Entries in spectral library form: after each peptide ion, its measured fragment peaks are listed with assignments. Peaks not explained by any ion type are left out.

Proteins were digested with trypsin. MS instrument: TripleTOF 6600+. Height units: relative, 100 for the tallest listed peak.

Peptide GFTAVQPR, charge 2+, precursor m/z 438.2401
120.080 8 F immonium
145.097 5 TA-CO internal
173.092 5 TA internal
177.103 34 a2
205.096 18 b2
272.172 18 y2
288.136 7 b3-H2O
306.142 24 b3
327.186 7 y6-H2O²⁺
336.192 5 y6²⁺
359.172 17 b4-H2O
377.187 5 b4
400.233 30 y3
400.722 6 y7-H2O²⁺
429.236 100 precursor-H2O²⁺
476.243 8 b5
499.300 61 y4
570.335 50 y5
586.292 7 b6-H2O
653.365 5 y6-H2O
671.383 86 y6
Reliability: confident

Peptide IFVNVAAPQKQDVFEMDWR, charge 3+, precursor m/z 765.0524
214.118 15 VN internal
233.163 77 a2
240.136 15 AAP internal
261.160 61 b2
361.196 62 y2
460.255 23 FVNV internal
474.266 31 b4
607.268 15 y4
698.380 31 b7-NH3
789.870 39 y12²⁺
825.406 100 y13²⁺
860.916 62 y14²⁺
883.369 62 y6
910.435 23 y15²⁺
967.468 62 y16²⁺
1017.010 69 y17²⁺
1353.621 15 y10
1463.691 40 y11-H2O
Reliability: confident